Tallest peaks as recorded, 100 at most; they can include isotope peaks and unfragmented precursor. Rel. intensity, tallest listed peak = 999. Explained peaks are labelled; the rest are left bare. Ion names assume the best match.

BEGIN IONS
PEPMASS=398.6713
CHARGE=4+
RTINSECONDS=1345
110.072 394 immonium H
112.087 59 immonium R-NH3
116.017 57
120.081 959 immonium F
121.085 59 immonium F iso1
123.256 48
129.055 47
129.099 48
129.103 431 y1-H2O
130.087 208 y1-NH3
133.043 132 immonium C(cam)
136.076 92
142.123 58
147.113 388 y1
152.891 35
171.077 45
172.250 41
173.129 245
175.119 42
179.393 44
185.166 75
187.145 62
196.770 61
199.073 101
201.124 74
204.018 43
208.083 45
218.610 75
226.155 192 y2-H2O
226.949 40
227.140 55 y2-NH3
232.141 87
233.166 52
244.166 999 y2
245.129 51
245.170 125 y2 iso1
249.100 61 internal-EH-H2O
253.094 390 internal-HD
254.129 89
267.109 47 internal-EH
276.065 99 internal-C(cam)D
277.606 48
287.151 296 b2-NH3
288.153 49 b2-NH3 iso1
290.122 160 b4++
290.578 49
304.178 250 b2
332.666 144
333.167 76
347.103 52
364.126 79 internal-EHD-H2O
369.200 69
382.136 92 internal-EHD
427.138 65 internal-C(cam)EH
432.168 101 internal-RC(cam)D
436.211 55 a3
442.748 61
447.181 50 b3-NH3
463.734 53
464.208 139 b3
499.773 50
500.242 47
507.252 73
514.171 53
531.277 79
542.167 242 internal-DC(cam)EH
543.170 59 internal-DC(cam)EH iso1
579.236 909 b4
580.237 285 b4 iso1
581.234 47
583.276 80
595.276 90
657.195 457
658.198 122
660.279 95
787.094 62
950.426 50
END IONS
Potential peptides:
  FRC(cam)DIDC(cam)EHDPK (probable, 90%)
PTMs: carbamidomethylation on C3 and carbamidomethylation on C7; Elemental formula: C65H98N20O23S2; Calculated monoisotopic mass: 1590.6555 Da; Bond coverage: 5 of 11; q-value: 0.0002; Neutral mass: 1590.656 Da; Order taken from the database: F1-R2, I5-D10

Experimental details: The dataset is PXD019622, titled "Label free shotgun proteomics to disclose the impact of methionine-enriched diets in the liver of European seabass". The origin of the sample is Dicentrarchus labrax. Experimental condition: material: liver; time: 85 days of feeding. Protease used: trypsin. Instrument = Q Exactive.